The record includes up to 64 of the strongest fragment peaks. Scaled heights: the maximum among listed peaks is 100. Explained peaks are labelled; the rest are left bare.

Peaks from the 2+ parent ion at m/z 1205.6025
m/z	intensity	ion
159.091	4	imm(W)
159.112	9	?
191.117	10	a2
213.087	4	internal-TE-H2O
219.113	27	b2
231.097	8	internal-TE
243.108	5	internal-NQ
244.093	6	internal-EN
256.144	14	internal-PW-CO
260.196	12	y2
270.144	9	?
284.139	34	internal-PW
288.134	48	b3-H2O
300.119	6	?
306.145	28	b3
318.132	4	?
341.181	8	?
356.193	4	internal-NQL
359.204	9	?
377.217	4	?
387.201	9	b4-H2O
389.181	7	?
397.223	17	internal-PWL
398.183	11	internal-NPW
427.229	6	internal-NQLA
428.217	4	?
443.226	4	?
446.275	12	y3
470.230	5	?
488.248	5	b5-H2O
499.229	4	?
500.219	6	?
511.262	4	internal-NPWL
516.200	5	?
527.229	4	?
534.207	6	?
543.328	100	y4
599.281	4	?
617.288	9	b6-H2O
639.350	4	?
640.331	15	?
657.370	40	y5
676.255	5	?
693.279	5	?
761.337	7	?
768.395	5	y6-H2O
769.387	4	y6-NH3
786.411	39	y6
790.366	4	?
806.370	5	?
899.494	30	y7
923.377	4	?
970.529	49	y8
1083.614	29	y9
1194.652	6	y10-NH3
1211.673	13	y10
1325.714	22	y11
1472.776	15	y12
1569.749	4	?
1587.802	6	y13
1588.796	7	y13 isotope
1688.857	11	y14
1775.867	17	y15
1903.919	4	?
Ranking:
  FASVTESTDFNQLAIENPWLK [0.99]
PTMs: none
Monoisotopic mass: 2409.1852 Da
Explained intensity: 81%
Neutral mass: 2409.190 Da
Order not fixed by the main ion series: F1-A2, V4-E6, L20-K21

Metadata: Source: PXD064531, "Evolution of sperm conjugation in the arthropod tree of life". The study traces how sperm conjugation evolved across arthropods and uses comparative proteomics of spermatostyles (sperm conjugate structures) from true bugs to test for molecular convergence with beetles. Spermatostyles pooled from several males were prepared in two replicate samples per species, each split into four gel slices. Sample conditions: organism: Cuerna striata; material: spermatostyles (pooled from several males); extract: SDS-PAGE gel slice, in-gel tryptic digest; fraction: gel slice 2. Proteolysis: trypsin. For these measurements the instrument was Orbitrap Fusion Lumos.